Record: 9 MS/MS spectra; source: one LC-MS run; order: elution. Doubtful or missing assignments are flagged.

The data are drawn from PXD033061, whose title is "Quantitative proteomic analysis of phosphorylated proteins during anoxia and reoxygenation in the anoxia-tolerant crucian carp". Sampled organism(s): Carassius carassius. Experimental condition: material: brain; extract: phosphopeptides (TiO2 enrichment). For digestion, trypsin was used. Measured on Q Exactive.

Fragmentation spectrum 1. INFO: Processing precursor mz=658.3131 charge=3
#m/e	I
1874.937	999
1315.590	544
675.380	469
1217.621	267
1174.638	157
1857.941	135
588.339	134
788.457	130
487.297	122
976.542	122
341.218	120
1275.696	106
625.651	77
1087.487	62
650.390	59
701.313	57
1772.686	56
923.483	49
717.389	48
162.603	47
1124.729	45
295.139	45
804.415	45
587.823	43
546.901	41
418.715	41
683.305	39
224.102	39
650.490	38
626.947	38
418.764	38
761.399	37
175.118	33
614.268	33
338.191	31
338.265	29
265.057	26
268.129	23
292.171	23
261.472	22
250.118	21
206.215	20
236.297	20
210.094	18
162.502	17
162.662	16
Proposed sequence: S(+79.97)PTSSSATPTSTISTPSKR
Match probability: 0.95
Modifications: phosphorylation on S1; Calculated monoisotopic mass: 1971.9150 Da; Intensity explained: 37%; Bond coverage: 11 of 18
Marked peaks: y6 675.380 | y11 1174.638 | y5 588.339 | y7 788.457 | y4 487.297 | y9 976.542 | y12 1275.696 | precursor-98(3+) 625.651 | b12-98 1087.487 | b8-98 701.313 | y14(2+) 717.389 | y16(2+) 804.415 | y11(2+) 587.823 | y1 175.118 | y6(2+) 338.191 | b2 265.057 | b3-98 268.129

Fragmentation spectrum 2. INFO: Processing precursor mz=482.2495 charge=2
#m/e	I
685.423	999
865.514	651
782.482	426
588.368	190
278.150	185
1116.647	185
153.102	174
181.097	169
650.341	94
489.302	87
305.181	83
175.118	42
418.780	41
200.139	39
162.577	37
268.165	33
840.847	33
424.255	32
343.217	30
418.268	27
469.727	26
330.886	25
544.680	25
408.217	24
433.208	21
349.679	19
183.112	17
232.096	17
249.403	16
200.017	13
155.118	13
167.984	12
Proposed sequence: T(+79.97)PPVAISAK
Match probability: 0.99
Modifications: phosphorylation on T1; Calculated monoisotopic mass: 962.4838 Da; Intensity explained: 60%; Bond coverage: 6 of 8
Marked peaks: y7 685.423 | y8 782.482 | y6 588.368 | b3-98 278.150 | b2-98 181.097 | y5 489.302 | y3 305.181 | y2-18 200.139 | int(PVA) 268.165 | y7(2+) 343.217 | y4 418.268

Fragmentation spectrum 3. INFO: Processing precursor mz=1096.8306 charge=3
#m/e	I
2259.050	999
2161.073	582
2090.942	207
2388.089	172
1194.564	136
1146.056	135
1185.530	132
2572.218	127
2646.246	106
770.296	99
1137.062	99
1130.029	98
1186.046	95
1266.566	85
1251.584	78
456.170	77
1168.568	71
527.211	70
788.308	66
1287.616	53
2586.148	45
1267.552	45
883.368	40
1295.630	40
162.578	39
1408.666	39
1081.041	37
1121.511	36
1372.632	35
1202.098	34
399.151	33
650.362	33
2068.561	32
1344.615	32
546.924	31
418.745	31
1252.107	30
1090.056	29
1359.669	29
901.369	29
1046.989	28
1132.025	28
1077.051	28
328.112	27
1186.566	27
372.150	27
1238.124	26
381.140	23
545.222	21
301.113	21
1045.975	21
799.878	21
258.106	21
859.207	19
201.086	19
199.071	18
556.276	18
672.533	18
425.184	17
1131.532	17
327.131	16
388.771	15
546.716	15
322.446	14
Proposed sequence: ESEAGAGDAIEPAPAAEGEAAKPEGEATKET(+79.97)PK
Match probability: 0.85
Next best: something else, 0.15
Modifications: phosphorylation on T31; Calculated monoisotopic mass: 3287.4719 Da; Intensity explained: 75%; Bond coverage: 8 of 32
Marked peaks: y22 2259.050 | y22-98 2161.073 | y20 2090.942 | y23 2388.089 | y23(2+) 1194.564 | y23-18(2+) 1185.530 | y25 2572.218 | y27-98 2646.246 | b9-18 770.296 | y22(2+) 1130.029 | y23-17(2+) 1186.046 | y11 1266.566 | b5-18 456.170 | y11-98 1168.568 | b6-18 527.211 | b9 788.308 | b10-18 883.368 | y22-98(2+) 1081.041 | y22-17(2+) 1121.511 | y27(2+) 1372.632 | y24-98(2+) 1202.098 | b4-18 399.151 | b3-18 328.112 | b6 545.222 | int(GAGD) 301.113 | y20(2+) 1045.975 | int(EAG) 258.106 | int(EA) 201.086 | b2-18 199.071 | y3 425.184

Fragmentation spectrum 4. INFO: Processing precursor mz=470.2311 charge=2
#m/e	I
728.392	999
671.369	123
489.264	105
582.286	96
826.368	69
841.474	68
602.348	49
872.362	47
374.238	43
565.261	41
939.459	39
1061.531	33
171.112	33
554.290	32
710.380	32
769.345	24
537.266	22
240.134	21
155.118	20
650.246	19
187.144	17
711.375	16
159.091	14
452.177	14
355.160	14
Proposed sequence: IGS(+79.97)IDNIK
Match probability: 0.99
Modifications: phosphorylation on S3; Calculated monoisotopic mass: 938.4474 Da; Intensity explained: 79%; Bond coverage: 5 of 7
Marked peaks: y7-98 728.392 | y6-98 671.369 | y4 489.264 | b6-98 582.286 | y7 826.368 | y5 602.348 | y3 374.238 | b2 171.112 | y6 769.345 | b3-98 240.134

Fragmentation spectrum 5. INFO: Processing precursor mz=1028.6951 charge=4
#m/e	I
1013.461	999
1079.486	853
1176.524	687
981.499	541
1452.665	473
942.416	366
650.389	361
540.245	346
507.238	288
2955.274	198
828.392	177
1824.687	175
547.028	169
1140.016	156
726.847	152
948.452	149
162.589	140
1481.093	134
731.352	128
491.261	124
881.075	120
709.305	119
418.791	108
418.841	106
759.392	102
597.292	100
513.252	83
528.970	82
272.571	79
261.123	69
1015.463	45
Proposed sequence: RANLDEENAYFEDDEEESSSTDLPYIPAENS(+79.97)PTRK
Match probability: 0.50
Next best: RANLDEENAYFEDDEEESSSTDLPYIPAENSPT(+79.97)RK, 0.10; something else, 0.40
Localization is not certain.
Marked peaks (first sequence): b9 1013.461 | y9 1079.486 | b10 1176.524 | y9-98 981.499 | b12 1452.665 | b8 942.416 | y9(2+) 540.245 | b9(2+) 507.238 | b7 828.392 | y12(2+) 726.847 | y9-98(2+) 491.261 | int(PY) 261.123

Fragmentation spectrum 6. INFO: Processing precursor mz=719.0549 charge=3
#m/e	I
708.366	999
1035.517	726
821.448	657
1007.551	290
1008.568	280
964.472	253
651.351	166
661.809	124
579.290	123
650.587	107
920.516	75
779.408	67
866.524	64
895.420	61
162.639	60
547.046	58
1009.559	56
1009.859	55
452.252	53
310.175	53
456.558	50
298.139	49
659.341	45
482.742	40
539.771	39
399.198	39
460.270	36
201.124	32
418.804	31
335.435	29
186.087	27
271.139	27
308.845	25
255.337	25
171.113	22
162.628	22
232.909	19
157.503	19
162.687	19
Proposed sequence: KLS(+79.97)AVSLGQAISVLGAQAAYK
Match probability: 0.90
Next best: KLSAVS(+79.97)LGQAISVLGAQAAYK, 0.05
Localization is not certain.
Modifications: phosphorylation on S3; Calculated monoisotopic mass: 2154.1450 Da; Intensity explained: 76%; Bond coverage: 11 of 20
Marked peaks (first sequence): y7 708.366 | b10 1035.517 | y8 821.448 | y10 1007.551 | b9 964.472 | y6 651.351 | b5 579.290 | y9 920.516 | b7 779.408 | b9-98 866.524 | y4 452.252 | y2 310.175 | b13-17(2+) 659.341 | b9(2+) 482.742 | int(SL) 201.124 | int(GQ) 186.087 | int(AQA) 271.139 | int(AV) 171.113

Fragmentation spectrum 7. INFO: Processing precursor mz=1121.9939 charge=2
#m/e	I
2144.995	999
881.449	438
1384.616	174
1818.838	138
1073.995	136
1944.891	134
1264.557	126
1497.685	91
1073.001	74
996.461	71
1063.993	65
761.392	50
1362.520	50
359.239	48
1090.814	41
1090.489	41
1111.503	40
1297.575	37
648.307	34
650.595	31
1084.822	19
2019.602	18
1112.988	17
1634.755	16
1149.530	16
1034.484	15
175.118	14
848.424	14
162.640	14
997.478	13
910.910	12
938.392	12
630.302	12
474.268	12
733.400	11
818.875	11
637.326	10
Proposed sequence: SLGS(+79.97)PSHLSWDDPFYDIAR
Match probability: 0.70
Next best: S(+79.97)LGSPSHLSWDDPFYDIAR, 0.25
Localization is not certain.
Marked peaks (first sequence): y7 881.449 | y11 1384.616 | y15 1818.838 | y17-98 1944.891 | b12-98 1264.557 | y12 1497.685 | precursor-98(2+) 1073.001 | y8 996.461 | b8-98 761.392 | b12 1362.520 | y3 359.239 | y9 1111.503 | y10 1297.575 | b7-98 648.307 | precursor-18(2+) 1112.988 | y13 1634.755 | b11-98 1149.530 | y1 175.118 | b9-98 848.424 | y4 474.268 | y5 637.326

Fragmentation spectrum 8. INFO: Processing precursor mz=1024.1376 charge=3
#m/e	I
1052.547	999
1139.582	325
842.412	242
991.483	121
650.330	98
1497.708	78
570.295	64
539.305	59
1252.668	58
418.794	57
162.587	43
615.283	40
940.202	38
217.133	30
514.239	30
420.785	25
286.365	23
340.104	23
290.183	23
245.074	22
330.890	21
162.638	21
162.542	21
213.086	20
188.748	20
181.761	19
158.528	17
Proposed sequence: ET(+79.97)PFGFGSGTGLETLDELSPISTDGGLHR
Match probability: 0.50
Next best: ETPFGFGS(+79.97)GTGLETLDELSPISTDGGLHR, 0.20; ETPFGFGSGTGLET(+79.97)LDELSPISTDGGLHR, 0.10; ETPFGFGSGT(+79.97)GLETLDELSPISTDGGLHR, 0.10
Localization is not certain.
Marked peaks (first sequence): y10 1052.547 | y11 1139.582 | y8 842.412 | precursor-98(3+) 991.483 | y11(2+) 570.295 | y5 539.305 | y12 1252.668 | b2-98 213.086

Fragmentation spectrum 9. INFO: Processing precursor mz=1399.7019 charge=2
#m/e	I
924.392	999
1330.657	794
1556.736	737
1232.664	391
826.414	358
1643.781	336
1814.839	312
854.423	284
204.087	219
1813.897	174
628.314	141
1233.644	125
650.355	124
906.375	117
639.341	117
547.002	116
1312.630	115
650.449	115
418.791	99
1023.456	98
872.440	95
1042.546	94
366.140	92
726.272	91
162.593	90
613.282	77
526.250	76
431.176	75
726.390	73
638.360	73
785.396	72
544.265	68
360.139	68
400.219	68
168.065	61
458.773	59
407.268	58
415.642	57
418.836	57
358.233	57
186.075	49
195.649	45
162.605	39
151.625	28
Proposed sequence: ETEALLQSIGISPEPPLVPTPMS(+79.97)PSK
Match probability: 0.75
Next best: ETEALLQSIGISPEPPLVPTPMSPS(+79.97)K, 0.20
Localization is not certain.
Marked peaks (first sequence): y8 924.392 | y12 1330.657 | y14 1556.736 | y12-98 1232.664 | y8-98 826.414 | y15 1643.781 | b8-18 854.423 | y17 1813.897 | y6-98 628.314 | y8-18 906.375 | b6-18 639.341 | y12-18 1312.630 | y9 1023.456 | b8 872.440 | b10 1042.546 | b5-18 526.250 | b4 431.176 | b7 785.396 | b5 544.265 | b3 360.139 | y4-98 400.219 | int(PPLV) 407.268